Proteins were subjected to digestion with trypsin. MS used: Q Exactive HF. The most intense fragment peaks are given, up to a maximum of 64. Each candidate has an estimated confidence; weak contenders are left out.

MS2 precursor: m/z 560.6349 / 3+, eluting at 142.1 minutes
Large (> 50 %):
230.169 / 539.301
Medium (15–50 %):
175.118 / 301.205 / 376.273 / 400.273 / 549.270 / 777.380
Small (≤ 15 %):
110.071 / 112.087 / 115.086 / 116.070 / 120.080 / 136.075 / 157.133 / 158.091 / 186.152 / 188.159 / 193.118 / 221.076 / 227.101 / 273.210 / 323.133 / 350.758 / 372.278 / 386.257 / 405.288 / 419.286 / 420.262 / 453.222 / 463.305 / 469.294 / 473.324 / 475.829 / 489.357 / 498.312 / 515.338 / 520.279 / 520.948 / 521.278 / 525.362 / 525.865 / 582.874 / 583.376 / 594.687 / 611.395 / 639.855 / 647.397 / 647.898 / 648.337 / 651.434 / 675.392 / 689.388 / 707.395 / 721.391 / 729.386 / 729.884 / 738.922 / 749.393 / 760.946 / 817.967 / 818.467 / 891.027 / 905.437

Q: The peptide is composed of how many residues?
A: Peptide length = 13 residues.

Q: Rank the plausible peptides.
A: {"[TMT6plex]-AVC[Methylthio]VEAGM[Oxidation]IALRR": 0.99}

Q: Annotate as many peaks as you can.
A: immonium R-NH3 (112.087); y1-NH3 (158.091); y1 (175.118); whole tag (230.169); a1 (273.210); b1 (301.205); a2 (372.278); b2 (400.273); y4-NH3 (498.312); y4 (515.338); a3 (521.278); prec-CH4SO³⁺ (539.301); b3 (549.270); y5-NH3 (611.395); b4 (648.337); b5 (777.380); b7 (905.437)

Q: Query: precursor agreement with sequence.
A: The error is -3.3 ppm, given a calculated m/z of 560.6367.